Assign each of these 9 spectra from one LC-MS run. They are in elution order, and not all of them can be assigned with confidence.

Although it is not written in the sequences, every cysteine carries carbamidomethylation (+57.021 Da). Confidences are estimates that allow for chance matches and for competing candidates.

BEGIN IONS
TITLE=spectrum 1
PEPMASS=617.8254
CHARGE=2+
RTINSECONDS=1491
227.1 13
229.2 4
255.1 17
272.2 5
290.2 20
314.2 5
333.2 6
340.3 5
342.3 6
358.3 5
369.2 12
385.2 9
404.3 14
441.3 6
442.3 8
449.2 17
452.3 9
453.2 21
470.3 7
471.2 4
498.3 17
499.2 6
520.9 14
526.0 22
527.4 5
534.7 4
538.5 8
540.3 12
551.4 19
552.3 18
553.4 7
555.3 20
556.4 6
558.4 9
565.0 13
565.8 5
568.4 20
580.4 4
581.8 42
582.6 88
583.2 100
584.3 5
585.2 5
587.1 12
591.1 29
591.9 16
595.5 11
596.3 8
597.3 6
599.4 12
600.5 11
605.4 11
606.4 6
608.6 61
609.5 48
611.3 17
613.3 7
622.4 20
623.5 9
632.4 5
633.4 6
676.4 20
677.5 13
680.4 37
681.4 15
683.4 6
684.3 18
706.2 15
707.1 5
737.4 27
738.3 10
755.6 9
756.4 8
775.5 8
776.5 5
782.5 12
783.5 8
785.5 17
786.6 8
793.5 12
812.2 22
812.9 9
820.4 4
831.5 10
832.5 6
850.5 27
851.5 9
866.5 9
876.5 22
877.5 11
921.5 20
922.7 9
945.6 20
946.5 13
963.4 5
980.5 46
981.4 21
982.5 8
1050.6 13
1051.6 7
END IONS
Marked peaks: 290.2 y2 +N[Deamidated]R; 453.2 y3 +Y; 552.3 y4 +V; 680.4 y5 +Q; 793.5 y6 +I; 850.5 y7 +G; 921.5 y8 +A; 1050.6 y9 +E; 526.0 y9++; 582.6 y10++ +I; 314.2 b3 +AIE; 385.2 b4 +A; 442.3 b5 +G; 555.3 b6 +I; 683.4 b7 +Q; 782.5 b8 +V; 945.6 b9 +Y; 272.2 y2-H2O; 775.5 y6-H2O; 527.4 a6; 608.6 prec-H2O++; 553.4 y4 13C; 556.4 b6 13C; 681.4 y5 13C; 851.5 y7 13C; 922.7 y8 13C; 946.5 b9 13C; 1051.6 y9 13C
Match: AIEAGIQVYN[Deamidated]R
Match confidence: probable
Share of listed intensity explained: 34%; Source protein: Carbon monoxide dehydrogenase (acsE, A0A0U3EME7); Neutral mass: 1233.636 Da

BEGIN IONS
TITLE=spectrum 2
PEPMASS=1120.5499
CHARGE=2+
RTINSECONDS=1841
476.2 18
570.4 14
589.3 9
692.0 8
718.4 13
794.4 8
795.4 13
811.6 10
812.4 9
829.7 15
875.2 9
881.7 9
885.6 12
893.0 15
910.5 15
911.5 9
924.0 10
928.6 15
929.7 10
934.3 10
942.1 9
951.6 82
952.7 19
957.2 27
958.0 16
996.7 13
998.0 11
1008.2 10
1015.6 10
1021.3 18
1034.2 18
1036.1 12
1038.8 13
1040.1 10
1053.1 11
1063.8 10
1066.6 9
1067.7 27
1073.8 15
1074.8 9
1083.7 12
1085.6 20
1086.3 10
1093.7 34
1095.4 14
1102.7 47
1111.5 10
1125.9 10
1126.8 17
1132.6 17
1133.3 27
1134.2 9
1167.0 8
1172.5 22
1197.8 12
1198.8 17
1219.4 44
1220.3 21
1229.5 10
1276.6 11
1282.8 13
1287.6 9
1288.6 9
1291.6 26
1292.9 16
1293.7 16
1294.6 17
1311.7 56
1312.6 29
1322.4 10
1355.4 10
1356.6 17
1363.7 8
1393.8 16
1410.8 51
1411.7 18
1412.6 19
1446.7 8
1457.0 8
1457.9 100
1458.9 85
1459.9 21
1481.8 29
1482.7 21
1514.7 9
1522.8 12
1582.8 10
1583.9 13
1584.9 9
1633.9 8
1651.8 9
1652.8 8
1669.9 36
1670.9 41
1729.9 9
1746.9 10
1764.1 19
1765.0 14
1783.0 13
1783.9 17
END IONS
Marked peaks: 476.2 y4; 589.3 y5 +I; 718.4 y6 +E; 881.7 y7 +Y; 996.7 y8 +D; 1083.7 y9 +S; 1583.9 y14; 1670.9 y15 +S; 1783.9 y16 +I; 1063.8 y19++ +TQI; 570.4 b5; 829.7 b8 +STA; 928.6 b9 +V; 1522.8 b14; 1651.8 b15 +E; 1294.6 y11-H2O; 811.6 b8-H2O; 910.5 b9-H2O; 1633.9 b15-H2O; 1746.9 b16-H2O; 1111.5 prec-H2O++; 929.7 b9 13C; 1584.9 y14 13C; 1652.8 b15 13C
Match: NTQIISTAVN[Deamidated]NSDYEITDLK
Match confidence: possible
Not ruled out: NTQIISTAVNN[Deamidated]SDYEITDLK (possible)
Too few site-determining ions to place the modification firmly.
Neutral mass: 2239.085 Da

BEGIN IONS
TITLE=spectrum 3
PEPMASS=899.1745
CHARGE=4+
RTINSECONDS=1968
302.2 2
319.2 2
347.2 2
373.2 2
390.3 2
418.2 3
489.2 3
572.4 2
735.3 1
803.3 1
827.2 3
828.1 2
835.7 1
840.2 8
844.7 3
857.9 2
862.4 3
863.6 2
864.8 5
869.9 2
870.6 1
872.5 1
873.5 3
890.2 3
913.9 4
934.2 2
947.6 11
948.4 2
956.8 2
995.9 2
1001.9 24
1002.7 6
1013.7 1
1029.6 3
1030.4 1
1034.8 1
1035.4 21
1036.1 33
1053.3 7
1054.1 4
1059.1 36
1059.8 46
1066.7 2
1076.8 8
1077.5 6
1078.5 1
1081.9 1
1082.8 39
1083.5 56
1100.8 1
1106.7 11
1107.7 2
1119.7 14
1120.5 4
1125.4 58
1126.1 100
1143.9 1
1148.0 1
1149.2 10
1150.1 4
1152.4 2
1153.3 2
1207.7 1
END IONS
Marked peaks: 1001.9 y27+++; 1035.4 y28+++ +T; 1059.1 y29+++ +A; 1125.4 y32+++ +GAA; 418.2 b5; 489.2 b6 +A; 934.2 b18++; 1149.2 y33+++ or b33+++
Match: FAGAAATYTMEALMHDGQALQSGTSHNLGQHFTK at M+2
Match confidence: probable
Share of listed intensity explained: 26%; Source protein: Proline--tRNA ligase (proS, A0AAC9W351); Neutral mass: 3592.669 Da (M+2 peak)

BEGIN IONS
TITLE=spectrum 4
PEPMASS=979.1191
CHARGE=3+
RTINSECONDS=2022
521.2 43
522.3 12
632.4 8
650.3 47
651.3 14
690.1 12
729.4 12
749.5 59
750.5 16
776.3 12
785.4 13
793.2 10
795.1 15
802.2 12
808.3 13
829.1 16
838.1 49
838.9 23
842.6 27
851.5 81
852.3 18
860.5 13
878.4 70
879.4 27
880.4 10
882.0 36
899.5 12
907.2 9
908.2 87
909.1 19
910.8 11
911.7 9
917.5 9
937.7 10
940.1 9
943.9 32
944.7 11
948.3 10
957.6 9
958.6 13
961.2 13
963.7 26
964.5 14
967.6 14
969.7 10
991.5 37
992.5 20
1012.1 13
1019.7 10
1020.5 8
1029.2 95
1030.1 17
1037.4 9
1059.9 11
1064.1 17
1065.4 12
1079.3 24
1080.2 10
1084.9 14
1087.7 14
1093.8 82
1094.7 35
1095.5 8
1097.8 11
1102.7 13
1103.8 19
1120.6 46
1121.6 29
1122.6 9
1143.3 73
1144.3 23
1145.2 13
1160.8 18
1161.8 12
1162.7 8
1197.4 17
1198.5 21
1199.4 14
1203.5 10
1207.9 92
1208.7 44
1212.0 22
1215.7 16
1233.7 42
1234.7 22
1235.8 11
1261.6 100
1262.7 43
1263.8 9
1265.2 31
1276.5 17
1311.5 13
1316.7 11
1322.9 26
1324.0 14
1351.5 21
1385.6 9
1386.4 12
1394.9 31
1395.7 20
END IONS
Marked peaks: 521.2 y5; 650.3 y6 +E; 749.5 y7 +V; 878.4 y8 +E; 991.5 y9 +I; 1120.6 y10 +E; 1233.7 y11 +I; 1097.8 y20++; 851.5 b16++; 908.2 b17++ +I; 1029.2 b19++ +EI; 1093.8 b20++ +E; 1143.3 b21++ +V; 1207.9 b22++ +E; 1265.2 b23++ +D; 1322.9 b24++ +D; 1394.9 b26++ +GS; 522.3 y5 13C; 651.3 y6 13C; 750.5 y7 13C; 879.4 y8 13C; 992.5 y9 13C; 1121.6 y10 13C; 1234.7 y11 13C
Match: EAIAQDLGDGKMEDEVIEIEVEDDGSK at M+1
Match confidence: confident
Share of listed intensity explained: 46%; Neutral mass: 2934.335 Da (M+1 peak)

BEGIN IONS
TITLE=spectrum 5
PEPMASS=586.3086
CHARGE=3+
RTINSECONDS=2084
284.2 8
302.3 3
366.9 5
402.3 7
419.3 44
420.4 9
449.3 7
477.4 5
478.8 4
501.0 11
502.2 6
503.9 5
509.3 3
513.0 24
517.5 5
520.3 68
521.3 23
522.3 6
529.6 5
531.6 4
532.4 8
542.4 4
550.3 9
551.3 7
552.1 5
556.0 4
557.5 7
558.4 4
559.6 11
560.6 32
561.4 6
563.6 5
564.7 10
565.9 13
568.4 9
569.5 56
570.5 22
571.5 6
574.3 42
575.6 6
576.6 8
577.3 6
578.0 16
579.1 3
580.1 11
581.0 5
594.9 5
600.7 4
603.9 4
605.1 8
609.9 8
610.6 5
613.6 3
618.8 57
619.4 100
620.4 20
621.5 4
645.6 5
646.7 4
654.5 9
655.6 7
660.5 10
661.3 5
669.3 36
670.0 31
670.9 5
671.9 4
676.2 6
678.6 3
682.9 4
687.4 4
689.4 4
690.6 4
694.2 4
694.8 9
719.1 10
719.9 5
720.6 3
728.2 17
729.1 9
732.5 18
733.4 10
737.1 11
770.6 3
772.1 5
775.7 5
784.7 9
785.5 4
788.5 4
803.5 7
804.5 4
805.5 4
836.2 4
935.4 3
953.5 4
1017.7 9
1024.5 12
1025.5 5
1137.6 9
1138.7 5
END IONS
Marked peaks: 419.3 y3 +PFR; 520.3 y4 +T; 619.4 y5 +V; 732.5 y6 +L; 803.5 y7 +A; 603.9 y11++; 654.5 y12++ +T; 728.2 y13++ +F; 784.7 y14++ +I; 302.3 b3 +STI; 449.3 b4 +F; 550.3 b5 +T; 953.5 b9; 1024.5 b10 +A; 513.0 b10++; 1137.6 b11 +L; 569.5 b11++; 618.8 b12++ +V; 669.3 b13++ +T; 719.1 y13-H2O++; 284.2 b3-H2O; 560.6 b11-H2O++; 660.5 b13-H2O++; 580.1 prec-H2O+++; 420.4 y3 13C; 521.3 y4 13C; 620.4 y5 13C; 733.4 y6 13C; 804.5 y7 13C; 1025.5 b10 13C; 1138.7 b11 13C
Match: STIFTGSCVALVTPFR at M+1
Match confidence: confident
Share of listed intensity explained: 57%; Neutral mass: 1755.904 Da (M+1 peak)

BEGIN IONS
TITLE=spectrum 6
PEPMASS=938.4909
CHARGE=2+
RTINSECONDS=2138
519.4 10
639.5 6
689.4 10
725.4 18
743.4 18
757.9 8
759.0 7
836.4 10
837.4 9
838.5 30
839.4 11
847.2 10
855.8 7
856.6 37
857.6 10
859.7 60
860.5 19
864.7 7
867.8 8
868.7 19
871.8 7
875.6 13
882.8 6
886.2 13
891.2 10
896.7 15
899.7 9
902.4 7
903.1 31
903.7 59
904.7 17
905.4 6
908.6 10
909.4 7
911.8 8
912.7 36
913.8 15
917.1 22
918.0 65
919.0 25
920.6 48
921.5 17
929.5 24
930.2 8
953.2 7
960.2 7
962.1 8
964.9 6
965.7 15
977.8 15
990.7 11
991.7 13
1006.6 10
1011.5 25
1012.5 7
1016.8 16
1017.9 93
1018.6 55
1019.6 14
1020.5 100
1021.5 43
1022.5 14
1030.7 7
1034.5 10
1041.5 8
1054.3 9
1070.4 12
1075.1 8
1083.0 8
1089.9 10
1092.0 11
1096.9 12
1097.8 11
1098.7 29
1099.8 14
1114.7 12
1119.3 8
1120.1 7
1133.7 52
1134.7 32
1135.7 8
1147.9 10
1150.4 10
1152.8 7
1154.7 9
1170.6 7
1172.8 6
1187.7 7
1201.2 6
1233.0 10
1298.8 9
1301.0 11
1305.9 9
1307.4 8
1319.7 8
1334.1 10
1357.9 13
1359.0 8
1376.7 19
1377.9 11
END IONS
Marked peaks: 519.4 y4; 689.4 y6 +GL; 836.4 y7 +F; 1020.5 y9 +PS; 1133.7 y10 +L; 1319.7 y12 +SV; 1376.7 y13 +G; 743.4 b8; 856.6 b9 +L; 1187.7 b12 +PSF; 1357.9 b14 +GL; 905.4 y8-H2O; 725.4 b8-H2O; 838.5 b9-H2O; 1170.6 b12-NH3; 929.5 prec-H2O++; 839.4 b9-H2O 13C; 857.6 b9 13C; 1021.5 y9 13C; 1134.7 y10 13C; 1359.0 b14 13C
Match: LADSLGSVLPSFGLN[Deamidated]EQK
Match confidence: likely
Not ruled out: LADSLGSVLPSFGLNEQ[Deamidated]K (unlikely)
Too few site-determining ions to place the modification firmly.
Neutral mass: 1874.967 Da

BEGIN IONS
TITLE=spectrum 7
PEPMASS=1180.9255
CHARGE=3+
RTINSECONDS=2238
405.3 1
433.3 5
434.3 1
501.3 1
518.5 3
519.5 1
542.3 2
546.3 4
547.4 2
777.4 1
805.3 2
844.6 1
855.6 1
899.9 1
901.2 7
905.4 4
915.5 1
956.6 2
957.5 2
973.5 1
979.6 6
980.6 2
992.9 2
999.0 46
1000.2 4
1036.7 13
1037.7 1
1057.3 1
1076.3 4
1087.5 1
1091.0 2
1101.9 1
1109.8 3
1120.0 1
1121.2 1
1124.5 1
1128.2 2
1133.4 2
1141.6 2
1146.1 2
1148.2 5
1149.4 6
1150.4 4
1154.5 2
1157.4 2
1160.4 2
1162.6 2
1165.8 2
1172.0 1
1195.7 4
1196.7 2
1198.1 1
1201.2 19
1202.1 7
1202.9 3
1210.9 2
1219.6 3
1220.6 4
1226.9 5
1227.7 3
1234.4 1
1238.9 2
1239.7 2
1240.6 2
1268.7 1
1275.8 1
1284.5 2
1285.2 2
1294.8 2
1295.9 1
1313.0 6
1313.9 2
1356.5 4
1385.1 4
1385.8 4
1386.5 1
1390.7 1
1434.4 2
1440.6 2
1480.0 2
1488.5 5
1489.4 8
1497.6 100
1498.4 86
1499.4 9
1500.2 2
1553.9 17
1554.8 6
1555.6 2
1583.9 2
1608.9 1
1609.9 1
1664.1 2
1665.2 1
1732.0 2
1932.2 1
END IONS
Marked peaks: 979.6 y9; 1195.7 y11 +SE; 905.4 y17++; 1226.9 y23++; 1313.0 y25++ +GN[Deamidated]; 1356.5 y26++ +S; 1497.6 y29++ +PQG; 1553.9 y30++ +I; 1109.8 y32+++ +GY; 433.3 b4; 546.3 b5 +I; 1385.8 b27++; 434.3 b4 13C; 547.4 b5 13C; 980.6 y9 13C; 1196.7 y11 13C
Match: VIGYIPQGSGN[Deamidated]GMNPLMTVGEQVSEPLVEHSGLK at M+2
Match confidence: possible
Not ruled out: VIGYIPQGSGNGMNPLMTVGEQ[Deamidated]VSEPLVEHSGLK at M+2 (unlikely)
Neutral mass: 3539.755 Da (M+2 peak)

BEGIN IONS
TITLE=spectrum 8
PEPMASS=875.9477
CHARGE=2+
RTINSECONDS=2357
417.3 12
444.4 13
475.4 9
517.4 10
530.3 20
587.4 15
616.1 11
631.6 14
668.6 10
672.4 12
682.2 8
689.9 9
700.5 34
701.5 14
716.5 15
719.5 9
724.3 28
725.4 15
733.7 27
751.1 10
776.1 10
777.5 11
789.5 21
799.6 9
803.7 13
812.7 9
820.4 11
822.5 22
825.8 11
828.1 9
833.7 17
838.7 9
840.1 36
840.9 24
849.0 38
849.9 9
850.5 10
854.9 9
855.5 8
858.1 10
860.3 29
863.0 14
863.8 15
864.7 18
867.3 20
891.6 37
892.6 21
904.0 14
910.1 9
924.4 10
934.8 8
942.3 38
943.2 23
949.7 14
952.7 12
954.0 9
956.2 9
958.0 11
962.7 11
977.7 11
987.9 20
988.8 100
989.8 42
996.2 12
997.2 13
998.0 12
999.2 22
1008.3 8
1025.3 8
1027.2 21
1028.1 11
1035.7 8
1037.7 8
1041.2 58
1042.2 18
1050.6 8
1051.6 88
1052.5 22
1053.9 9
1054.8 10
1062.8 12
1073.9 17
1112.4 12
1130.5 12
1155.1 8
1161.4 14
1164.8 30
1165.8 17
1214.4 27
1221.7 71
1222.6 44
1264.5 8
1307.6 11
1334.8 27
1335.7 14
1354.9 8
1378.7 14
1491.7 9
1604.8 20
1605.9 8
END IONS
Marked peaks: 444.4 y4; 719.5 y6 +FQ; 891.6 y8 +N[Deamidated]G; 1051.6 y9 +C; 1164.8 y10 +I; 1221.7 y11 +G; 1334.8 y12 +L; 417.3 b4; 530.3 b5 +L; 587.4 b6 +G; 700.5 b7 +I; 1378.7 b13; 1491.7 b14 +L; 672.4 a7; 867.3 prec-H2O++; 701.5 b7 13C; 892.6 y8 13C; 1052.5 y9 13C; 1165.8 y10 13C; 1222.6 y11 13C; 1335.7 y12 13C
Match: DGLMLGICN[Deamidated]GFQALIK
Match confidence: probable
Share of listed intensity explained: 30%; Neutral mass: 1749.881 Da

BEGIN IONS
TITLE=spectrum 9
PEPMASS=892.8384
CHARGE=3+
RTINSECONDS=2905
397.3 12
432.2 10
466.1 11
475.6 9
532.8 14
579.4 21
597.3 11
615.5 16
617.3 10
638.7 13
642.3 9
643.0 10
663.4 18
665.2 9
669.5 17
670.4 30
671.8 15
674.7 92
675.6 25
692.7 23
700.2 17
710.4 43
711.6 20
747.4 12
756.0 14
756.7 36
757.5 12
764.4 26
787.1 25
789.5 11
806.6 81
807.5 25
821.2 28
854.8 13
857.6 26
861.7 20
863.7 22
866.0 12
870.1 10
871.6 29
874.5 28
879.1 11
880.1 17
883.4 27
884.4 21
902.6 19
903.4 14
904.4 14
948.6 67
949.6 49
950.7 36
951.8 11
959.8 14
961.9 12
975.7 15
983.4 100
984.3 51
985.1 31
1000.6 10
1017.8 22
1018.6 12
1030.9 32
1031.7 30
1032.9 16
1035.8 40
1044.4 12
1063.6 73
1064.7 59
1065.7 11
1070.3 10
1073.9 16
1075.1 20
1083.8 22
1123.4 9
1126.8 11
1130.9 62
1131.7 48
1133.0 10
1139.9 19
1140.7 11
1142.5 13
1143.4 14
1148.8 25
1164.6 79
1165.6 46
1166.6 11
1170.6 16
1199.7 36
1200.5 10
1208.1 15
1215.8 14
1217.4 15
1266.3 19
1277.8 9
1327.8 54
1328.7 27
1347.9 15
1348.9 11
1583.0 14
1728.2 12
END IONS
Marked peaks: 948.6 y8; 1063.6 y9 +D; 1164.6 y10 +T; 1327.8 y11 +Y; 700.2 y12++ +A; 983.4 y17++; 1139.9 y20++ +ISL; 397.3 b4; 597.3 b6 +IS; 710.4 b7 +L; 1035.8 b10 +PDI; 1148.8 b11 +I; 1347.9 b13 +QA; 674.7 b13++; 756.0 b14++ +Y; 806.6 b15++ +T; 1208.1 b22++; 670.4 y6-H2O; 579.4 b6-H2O; 789.5 b8-H2O; 1130.9 b11-H2O or y20-H2O++; 711.6 b7 13C; 949.6 y8 13C; 1064.7 y9 13C; 1165.6 y10 13C; 1328.7 y11 13C; 1348.9 b13 13C
Match: LLGIISLPDIIQAYTDPYVESILK at M+2
Match confidence: probable
Share of listed intensity explained: 45%; Neutral mass: 2675.493 Da (M+2 peak)

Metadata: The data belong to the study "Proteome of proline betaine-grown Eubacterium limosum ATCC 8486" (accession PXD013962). Species of origin: Eubacterium limosum. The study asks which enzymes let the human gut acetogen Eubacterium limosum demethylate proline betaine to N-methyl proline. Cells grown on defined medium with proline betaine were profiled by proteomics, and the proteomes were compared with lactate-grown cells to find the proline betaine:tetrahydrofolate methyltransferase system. Conditions of this sample: strain: ATCC 8486; material: cells; medium: defined medium with 50 mM proline betaine; treatment: growth substrate proline betaine. Digestion enzyme: trypsin. Instrument of acquisition: Orbitrap Fusion. MS2 resolution: low (0.5 m/z tolerance).